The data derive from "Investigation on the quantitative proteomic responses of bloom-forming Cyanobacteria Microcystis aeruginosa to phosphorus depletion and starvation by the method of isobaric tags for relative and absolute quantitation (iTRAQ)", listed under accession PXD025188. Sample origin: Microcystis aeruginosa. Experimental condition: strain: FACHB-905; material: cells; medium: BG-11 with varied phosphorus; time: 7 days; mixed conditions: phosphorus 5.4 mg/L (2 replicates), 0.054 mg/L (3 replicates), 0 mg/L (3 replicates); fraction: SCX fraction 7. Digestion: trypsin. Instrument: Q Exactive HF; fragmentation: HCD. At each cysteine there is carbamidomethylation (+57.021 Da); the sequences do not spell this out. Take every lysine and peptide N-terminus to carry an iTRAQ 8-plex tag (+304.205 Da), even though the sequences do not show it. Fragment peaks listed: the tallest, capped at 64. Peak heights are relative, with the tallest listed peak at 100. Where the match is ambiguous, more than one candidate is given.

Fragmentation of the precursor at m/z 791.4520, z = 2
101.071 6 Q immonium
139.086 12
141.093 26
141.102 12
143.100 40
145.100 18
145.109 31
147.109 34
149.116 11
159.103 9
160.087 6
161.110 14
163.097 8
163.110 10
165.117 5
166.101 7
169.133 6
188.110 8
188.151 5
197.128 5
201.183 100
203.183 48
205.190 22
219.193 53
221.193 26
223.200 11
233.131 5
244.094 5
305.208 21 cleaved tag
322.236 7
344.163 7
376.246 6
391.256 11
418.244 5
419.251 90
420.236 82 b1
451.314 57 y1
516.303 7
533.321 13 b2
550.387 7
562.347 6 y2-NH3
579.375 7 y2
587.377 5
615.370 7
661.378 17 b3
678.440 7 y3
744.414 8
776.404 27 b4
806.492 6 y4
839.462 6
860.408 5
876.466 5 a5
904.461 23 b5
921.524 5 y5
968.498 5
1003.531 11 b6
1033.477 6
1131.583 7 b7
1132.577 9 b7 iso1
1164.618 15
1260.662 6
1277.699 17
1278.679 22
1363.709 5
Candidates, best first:
  DLQDQVQK, 99%
PTMs: only the fixed ones
Formula: C54[13C]14H116N18[15N]2O22
Calculated mass: 1580.8983 Da
Matched intensity: 28%
Cleavages seen: 7 of 7
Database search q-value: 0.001
Source protein: Ribosome-recycling factor (frr, B0JKT7)
Residues: 152-159
Observed mass: 1580.889 Da